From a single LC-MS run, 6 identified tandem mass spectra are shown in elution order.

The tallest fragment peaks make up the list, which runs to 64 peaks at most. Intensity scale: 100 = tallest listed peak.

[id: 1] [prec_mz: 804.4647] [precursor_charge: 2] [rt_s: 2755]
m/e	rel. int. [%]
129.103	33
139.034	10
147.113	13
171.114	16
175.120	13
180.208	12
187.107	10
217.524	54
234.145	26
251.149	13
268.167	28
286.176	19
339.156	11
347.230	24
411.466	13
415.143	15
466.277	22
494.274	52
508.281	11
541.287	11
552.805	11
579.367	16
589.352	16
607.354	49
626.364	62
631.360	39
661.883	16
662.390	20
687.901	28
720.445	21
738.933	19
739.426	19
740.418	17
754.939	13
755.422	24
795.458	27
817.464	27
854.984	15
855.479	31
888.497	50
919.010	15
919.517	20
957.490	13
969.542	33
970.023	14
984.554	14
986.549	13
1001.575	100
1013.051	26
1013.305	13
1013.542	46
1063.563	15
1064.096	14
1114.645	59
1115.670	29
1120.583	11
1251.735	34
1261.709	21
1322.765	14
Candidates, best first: {"VSVAHLLAARQDLSK": "secure"}
PTMs: none; Monoisotopic mass: 1606.9155 Da; Organism: Mus musculus; Order not fixed by the main ion series: A9-D12
Ion assignments: {"147.11": "y1", "234.15": "y2", "347.23": "y3", "817.46": "y7", "888.50": "y8", "1001.58": "y9", "1114.65": "y10", "1251.74": "y11", "626.36": "y11++", "1322.77": "y12", "661.88": "y12++", "754.94": "y14++", "187.11": "b2", "286.18": "b3", "494.27": "b5", "607.35": "b6", "720.45": "b7", "1261.71": "b12", "631.36": "b12++", "687.90": "b13++", "129.10": "y1-H2O", "984.55": "y9-NH3", "268.17": "b3-H2O", "589.35": "b6-H2O", "466.28": "a5", "579.37": "a6", "795.46": "parent-H2O++", "171.11": "int(VA)", "251.15": "int(HL)", "662.39": "y12++ isotope"}

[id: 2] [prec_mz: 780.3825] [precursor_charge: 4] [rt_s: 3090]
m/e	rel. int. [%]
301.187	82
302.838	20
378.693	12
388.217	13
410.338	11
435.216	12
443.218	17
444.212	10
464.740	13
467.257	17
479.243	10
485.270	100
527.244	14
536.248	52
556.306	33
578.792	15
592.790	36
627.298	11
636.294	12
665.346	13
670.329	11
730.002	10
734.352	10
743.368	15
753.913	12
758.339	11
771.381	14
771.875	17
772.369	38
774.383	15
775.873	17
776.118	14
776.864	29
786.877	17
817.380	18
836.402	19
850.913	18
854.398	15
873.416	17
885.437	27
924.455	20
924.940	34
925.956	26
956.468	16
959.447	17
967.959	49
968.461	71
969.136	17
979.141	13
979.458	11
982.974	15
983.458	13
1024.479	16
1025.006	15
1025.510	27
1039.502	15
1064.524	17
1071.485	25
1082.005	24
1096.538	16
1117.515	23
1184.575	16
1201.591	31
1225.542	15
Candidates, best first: {"SPKDKEAEADLSFQSFHSTQTDLAPSPGK": "secure"}
PTMs: none; Monoisotopic mass: 3117.4891 Da; Organism: Mus musculus; Order not fixed by the main ion series: S1-K5, E6-A7, F16-H17, S18-Q20, T21-D22, L23-A24, P27-K29
Ion assignments: {"301.19": "y3", "388.22": "y4", "485.27": "y5", "1201.59": "y12", "743.37": "y14++", "786.88": "y15++", "850.91": "y16++", "924.46": "y17++", "967.96": "y18++", "1082.01": "y20++", "556.31": "b5", "378.69": "b7++", "885.44": "b8", "443.22": "b8++", "956.47": "b9", "1071.49": "b10", "536.25": "b10++", "1184.58": "b11", "592.79": "b11++", "636.29": "b12++", "817.38": "b15++", "959.45": "b17++", "1117.52": "b20++", "1225.54": "b22++", "467.26": "y5-H2O", "1096.54": "y11-H2O", "734.35": "y14-H2O++", "527.24": "b10-H2O++", "627.30": "b12-H2O++", "775.87": "parent-H2O++++", "776.12": "parent-NH3++++", "968.46": "y18++ isotope"}

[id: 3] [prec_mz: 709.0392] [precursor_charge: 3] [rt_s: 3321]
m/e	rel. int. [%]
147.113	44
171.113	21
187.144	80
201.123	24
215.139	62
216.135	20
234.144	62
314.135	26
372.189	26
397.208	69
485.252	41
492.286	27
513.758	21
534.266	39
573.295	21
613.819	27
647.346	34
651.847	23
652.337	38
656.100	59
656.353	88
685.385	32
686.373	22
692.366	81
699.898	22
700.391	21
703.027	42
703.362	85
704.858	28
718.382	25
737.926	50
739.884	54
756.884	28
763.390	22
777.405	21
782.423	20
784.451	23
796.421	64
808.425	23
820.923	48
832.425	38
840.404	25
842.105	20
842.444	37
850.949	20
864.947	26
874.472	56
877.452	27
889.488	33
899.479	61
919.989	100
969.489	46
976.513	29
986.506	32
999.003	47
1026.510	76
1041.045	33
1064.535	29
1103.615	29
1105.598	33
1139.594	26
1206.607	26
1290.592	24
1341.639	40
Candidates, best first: {"KGADLSLVDSLGHNALHYSK": "secure"}
PTMs: none; Monoisotopic mass: 2124.0964 Da; Organism: Mus musculus; Order not fixed by the main ion series: G2-D4
Ion assignments: {"147.11": "y1", "234.14": "y2", "397.21": "y3", "534.27": "y4", "647.35": "y5", "718.38": "y6", "832.43": "y7", "969.49": "y8", "485.25": "y8++", "1026.51": "y9", "513.76": "y9++", "1139.59": "y10", "613.82": "y11++", "1341.64": "y12", "777.41": "y14++", "820.92": "y15++", "877.45": "y16++", "999.00": "y19++", "372.19": "b4", "685.39": "b7", "784.45": "b8", "899.48": "b9", "986.51": "b10", "739.88": "b15++", "796.42": "b16++", "864.95": "b17++", "216.14": "y2-H2O", "703.03": "parent-H2O+++", "703.36": "parent-NH3+++", "171.11": "int(LG)", "201.12": "int(LS)"}

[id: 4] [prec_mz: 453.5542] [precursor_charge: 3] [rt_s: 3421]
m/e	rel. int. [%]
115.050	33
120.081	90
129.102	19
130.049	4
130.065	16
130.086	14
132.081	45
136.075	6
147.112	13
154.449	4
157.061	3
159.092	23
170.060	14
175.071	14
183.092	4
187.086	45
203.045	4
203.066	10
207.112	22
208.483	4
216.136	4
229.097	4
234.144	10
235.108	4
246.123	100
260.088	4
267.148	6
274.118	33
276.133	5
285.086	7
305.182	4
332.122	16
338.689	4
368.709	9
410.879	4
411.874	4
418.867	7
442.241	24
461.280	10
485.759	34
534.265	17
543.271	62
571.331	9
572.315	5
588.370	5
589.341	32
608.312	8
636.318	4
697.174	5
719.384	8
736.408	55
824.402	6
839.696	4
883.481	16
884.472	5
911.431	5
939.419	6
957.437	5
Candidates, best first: {"SWDSFFQRASK": "secure"}
PTMs: none; Monoisotopic mass: 1357.6415 Da; Organism: Mus musculus; Order not fixed by the main ion series: none
Ion assignments: {"147.11": "y1", "234.14": "y2", "305.18": "y3", "461.28": "y4", "589.34": "y5", "736.41": "y6", "368.71": "y6++", "883.48": "y7", "442.24": "y7++", "485.76": "y8++", "543.27": "y9++", "636.32": "y10++", "274.12": "b2", "129.10": "y1-H2O", "130.09": "y1-NH3", "216.14": "y2-H2O", "571.33": "y5-H2O", "572.32": "y5-NH3", "719.38": "y6-NH3", "534.27": "y9-H2O++", "246.12": "a2", "175.07": "int(DS-CO)", "203.07": "int(DS)", "207.11": "int(SF-CO)", "235.11": "int(SF)", "276.13": "int(FQ)", "120.08": "immonium F", "159.09": "immonium W"}

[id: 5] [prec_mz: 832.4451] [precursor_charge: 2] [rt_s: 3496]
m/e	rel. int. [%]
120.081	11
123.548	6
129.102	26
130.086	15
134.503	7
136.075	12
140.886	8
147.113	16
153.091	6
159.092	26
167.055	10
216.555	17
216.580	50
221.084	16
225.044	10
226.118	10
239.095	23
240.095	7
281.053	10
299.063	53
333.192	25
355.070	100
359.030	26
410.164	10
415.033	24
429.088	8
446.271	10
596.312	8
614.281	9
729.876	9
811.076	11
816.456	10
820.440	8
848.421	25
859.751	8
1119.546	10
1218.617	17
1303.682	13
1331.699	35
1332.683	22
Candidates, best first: {"AREYTNLPSSVLWK": "probable"}
PTMs: none; Monoisotopic mass: 1662.8730 Da; Order not fixed by the main ion series: A1-L7, P8-S10
Ion assignments: {"147.11": "y1", "333.19": "y2", "446.27": "y3", "816.46": "y7", "848.42": "b7", "1119.55": "b10", "1218.62": "b11", "1331.70": "b12", "129.10": "y1-H2O", "130.09": "y1-NH3", "136.08": "immonium Y", "159.09": "immonium W"}

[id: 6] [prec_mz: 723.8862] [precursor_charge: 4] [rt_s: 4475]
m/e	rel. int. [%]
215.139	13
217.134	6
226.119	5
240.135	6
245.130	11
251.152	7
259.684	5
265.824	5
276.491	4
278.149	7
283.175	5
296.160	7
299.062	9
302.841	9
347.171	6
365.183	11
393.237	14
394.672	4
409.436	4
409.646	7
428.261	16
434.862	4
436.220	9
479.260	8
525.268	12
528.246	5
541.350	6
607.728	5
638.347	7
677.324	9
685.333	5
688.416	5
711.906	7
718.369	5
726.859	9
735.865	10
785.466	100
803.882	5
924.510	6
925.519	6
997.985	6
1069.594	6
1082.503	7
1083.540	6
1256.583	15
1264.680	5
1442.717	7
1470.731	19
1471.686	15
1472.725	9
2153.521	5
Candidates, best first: {"TLSSPSNRPSGEASVPPTSAALPFLPVGR": "probable"}
PTMs: none; Monoisotopic mass: 2891.5141 Da; Organism: Mus musculus; Order not fixed by the main ion series: T1-L2, S3-V15, P16-A21, P26-R29
Ion assignments: {"428.26": "y4", "541.35": "y5", "688.42": "y6", "785.47": "y7", "393.24": "y7++", "711.91": "y14++", "215.14": "b2", "1470.73": "b15", "735.87": "b15++", "997.99": "b21++", "924.51": "y19-H2O++", "677.32": "b14-H2O++", "726.86": "b15-H2O++", "1442.72": "a15", "217.13": "int(PF-CO)", "245.13": "int(PF)", "278.15": "int(PPT-H2O)", "296.16": "int(PPT)", "525.27": "int(PPTSAA)"}

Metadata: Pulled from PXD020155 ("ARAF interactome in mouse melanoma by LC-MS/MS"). Sample source (organism): Mus musculus. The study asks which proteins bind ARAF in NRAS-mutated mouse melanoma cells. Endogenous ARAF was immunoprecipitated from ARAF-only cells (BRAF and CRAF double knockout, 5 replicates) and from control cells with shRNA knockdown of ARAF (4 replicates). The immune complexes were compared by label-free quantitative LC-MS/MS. Digestion: trypsin. MS instrument: Q Exactive HF-X | fragmentation: HCD.